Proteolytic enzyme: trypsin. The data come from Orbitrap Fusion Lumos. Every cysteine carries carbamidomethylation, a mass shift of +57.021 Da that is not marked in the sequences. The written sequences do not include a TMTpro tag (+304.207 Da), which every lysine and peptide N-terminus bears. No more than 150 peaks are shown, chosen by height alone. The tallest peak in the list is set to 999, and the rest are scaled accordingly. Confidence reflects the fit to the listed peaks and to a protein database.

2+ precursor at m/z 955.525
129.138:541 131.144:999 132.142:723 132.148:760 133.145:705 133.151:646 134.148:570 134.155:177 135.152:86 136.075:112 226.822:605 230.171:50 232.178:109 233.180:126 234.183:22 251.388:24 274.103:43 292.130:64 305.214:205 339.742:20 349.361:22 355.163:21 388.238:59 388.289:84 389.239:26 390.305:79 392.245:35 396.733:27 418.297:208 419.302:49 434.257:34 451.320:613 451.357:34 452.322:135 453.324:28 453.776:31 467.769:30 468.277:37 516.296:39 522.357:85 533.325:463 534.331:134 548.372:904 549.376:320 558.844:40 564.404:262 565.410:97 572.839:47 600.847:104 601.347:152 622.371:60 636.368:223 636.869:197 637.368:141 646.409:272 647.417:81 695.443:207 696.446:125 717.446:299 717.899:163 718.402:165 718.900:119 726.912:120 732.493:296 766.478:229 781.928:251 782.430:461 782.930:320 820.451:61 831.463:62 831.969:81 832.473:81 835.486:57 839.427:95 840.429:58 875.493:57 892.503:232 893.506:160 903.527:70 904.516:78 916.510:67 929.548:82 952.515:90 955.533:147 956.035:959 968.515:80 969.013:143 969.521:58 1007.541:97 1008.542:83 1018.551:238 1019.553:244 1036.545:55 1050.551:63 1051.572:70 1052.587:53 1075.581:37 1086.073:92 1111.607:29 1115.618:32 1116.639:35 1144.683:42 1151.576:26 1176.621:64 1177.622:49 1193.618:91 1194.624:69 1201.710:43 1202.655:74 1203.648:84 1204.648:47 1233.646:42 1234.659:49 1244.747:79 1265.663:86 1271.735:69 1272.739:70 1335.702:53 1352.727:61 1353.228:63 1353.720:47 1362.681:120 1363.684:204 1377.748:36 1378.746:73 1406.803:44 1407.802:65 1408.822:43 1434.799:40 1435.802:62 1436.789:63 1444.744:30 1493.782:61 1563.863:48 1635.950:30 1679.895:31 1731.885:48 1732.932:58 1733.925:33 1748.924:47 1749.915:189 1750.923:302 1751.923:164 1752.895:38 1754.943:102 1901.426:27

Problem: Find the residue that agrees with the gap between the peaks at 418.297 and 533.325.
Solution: Observed difference: 115.028. Matching residue: aspartate (D). Residue mass: 115.027.

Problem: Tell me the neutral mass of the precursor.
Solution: With 1.00728 as the proton mass, (m/z − 1.00728) × 2 = 1909.035 Da.

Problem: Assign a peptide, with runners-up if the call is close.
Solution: LDLAWDGTGEPK, 0.99

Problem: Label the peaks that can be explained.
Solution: 451.320 y1 +K | 548.372 y2 +P | 835.486 y5 +TGE | 892.503 y6 +G | 1007.541 y7 +D | 1193.618 y8 +W | 1377.748 y10 +LA | 418.297 b1 +L | 533.325 b2 +D | 646.409 b3 +L | 717.446 b4 +A | 903.527 b5 +W | 1018.551 b6 +D | 1075.581 b7 +G | 1176.621 b8 +T | 1233.646 b9 +G | 1362.681 b10 +E | 390.305 a1 | 955.533 prec++ | 274.103 internal DGT | 305.214 tag ion | 129.138 reporter | 131.144 reporter | 132.142 reporter | 132.148 reporter | 133.145 reporter | 133.151 reporter | 134.148 reporter | 134.155 reporter | 135.152 reporter | 419.302 b1 13C | 452.322 y1 13C | 453.324 y1 13C2 | 534.331 b2 13C | 549.376 y2 13C | 647.417 b3 13C | 893.506 y6 13C | 1008.542 y7 13C | 1019.553 b6 13C | 1177.622 b8 13C | 1194.624 y8 13C | 1234.659 b9 13C
Likely interfering peptide: ERTELPIGAYQVSGEYAMIK (3+), giving 564.404 y2 | 695.443 y3 | 766.478 y4 | 820.451 b4 | 929.548 y5 | 1271.735 b9 | 1434.799 b10